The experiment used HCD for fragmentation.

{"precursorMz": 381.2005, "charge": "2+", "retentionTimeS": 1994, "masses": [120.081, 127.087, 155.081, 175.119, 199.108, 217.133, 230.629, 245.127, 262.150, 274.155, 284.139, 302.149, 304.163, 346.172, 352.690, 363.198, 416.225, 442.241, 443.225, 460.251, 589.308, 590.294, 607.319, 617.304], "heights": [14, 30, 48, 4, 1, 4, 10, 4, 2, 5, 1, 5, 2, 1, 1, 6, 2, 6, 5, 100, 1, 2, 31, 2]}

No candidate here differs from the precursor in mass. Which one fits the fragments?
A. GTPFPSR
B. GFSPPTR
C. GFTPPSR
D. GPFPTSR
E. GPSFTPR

Best fit: D

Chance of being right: 99%
Interpreted peaks: y(4)+ = 460.251, b(2)+ = 155.081, y(5)+ = 607.319, a(2)+ = 127.087, imm(F) = 120.081, y(4)++ = 230.629, y(3)+ = 363.198, y(4)-H2O+ = 442.241, a(3)+ = 274.155, b(3)+ = 302.149, y(4)-NH3+ = 443.225, y(1)+ = 175.119, y(2)-NH3+ = 245.127, y(2)+ = 262.150, y(5)-NH3+ = 590.294, y(5)++ = 304.163, y(6)++ = 352.690, b(3)-H2O+ = 284.139, y(3)-NH3+ = 346.172, int PT = 199.108, y(5)-H2O+ = 589.308